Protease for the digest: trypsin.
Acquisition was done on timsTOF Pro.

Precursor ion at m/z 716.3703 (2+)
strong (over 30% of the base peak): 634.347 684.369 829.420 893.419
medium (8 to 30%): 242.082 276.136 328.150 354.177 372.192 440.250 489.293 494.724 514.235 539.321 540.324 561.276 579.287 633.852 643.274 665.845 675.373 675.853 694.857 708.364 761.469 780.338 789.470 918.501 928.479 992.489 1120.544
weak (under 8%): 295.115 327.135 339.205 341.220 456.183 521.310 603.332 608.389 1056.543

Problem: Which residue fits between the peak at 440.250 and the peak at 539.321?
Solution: The spacing of 99.071 matches valine (V), whose residue mass is 99.068.

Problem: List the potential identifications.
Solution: {"TPIQVLHEYGM[+15.9949]K": "99%"}

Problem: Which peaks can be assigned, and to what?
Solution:
684.369,parent-CH4SO++
893.419,y7
829.420,y7-CH4SO
780.338,y6
992.489,y8
440.250,b4
665.845,y11++
1120.544,y9
539.321,b5
514.235,y4
643.274,y5
561.276,b10-NH3++
918.501,b8
789.470,b7
761.469,a7
276.136,y2-H2O
341.220,internal-IQV
339.205,internal-PIQ
521.310,b5-H2O
1056.543,y9-CH4SO

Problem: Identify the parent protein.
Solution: Interferon-inducible double-stranded RNA-dependent protein kinase activator A (PRKRA, O75569), residues 34 to 45.

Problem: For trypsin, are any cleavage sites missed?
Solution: Missed cleavages: none.

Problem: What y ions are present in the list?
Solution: y4, y5, y6, y7, y8, y9 and y11.